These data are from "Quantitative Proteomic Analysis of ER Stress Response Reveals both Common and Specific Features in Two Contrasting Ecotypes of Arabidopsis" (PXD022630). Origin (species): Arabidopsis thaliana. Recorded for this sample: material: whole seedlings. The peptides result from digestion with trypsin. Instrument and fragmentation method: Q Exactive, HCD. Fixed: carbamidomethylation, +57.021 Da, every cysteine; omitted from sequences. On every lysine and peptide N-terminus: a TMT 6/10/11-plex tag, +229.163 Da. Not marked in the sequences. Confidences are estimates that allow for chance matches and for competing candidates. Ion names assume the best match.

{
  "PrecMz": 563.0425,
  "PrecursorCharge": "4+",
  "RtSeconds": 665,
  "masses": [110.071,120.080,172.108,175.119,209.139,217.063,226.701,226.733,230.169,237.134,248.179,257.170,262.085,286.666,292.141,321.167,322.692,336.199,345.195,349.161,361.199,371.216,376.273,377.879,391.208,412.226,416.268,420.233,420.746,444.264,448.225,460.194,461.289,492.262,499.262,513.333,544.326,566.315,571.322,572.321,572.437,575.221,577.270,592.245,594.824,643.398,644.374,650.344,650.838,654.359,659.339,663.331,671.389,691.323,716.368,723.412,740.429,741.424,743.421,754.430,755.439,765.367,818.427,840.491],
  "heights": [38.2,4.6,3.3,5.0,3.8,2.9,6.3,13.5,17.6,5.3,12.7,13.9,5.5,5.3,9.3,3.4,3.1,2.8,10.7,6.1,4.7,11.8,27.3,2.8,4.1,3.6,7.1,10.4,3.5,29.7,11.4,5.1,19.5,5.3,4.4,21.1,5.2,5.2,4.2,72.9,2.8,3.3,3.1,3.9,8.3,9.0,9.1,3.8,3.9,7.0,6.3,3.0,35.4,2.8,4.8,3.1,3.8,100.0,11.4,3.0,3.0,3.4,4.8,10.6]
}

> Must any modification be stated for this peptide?
Yes, it is modified: oxidation on M5.

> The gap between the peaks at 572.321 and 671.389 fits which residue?
The gap equals 99.068 and corresponds to valine (V), which has a residue mass of 99.068.

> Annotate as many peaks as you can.
y1 +K	376.273
y2 +H	513.333
y2++	257.170
y3 +M	644.374
y3++	322.692
y4 +P	741.424
y4++	371.216
y5 +V	840.491
y5++	420.746
y8++ +PGH	566.315
y8+++	377.879
y9++ +G	594.824
y10++ +E	659.339
y11++ +N	716.368
b1 +D	345.195
b2 +V	444.264
b3 +Q	572.321
b4 +V	671.389
b5 +M(+15.99)	818.427
y4-H2O	723.412
y10-H2O++	650.344
y10-NH3++	650.838
b4-NH3	654.359
b5-CH4SO	754.430
a2	416.268
a3	544.326
a4	643.398
int HV-CO	209.139
int HV	237.134
int M(+15.99)N	262.085
int PGH	292.141
int GPGH	349.161
int PGHV	391.208
Imm-H	110.071
intact tag	230.169

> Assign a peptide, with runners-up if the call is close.
DVQVM(+15.99)NEGPGHVPMHK (confident)

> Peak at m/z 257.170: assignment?
Assignment for m/z 257.170: y2++, i.e. the last 2 residues (HK), charge 2+.

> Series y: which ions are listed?
y1, y2, y3, y4, y5, y8, y9, y10 and y11.

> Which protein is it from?
Phosphomethylpyrimidine synthase, chloroplastic (THIC, O82392), residues 416 to 431; it is shared, with other genes numbering 3.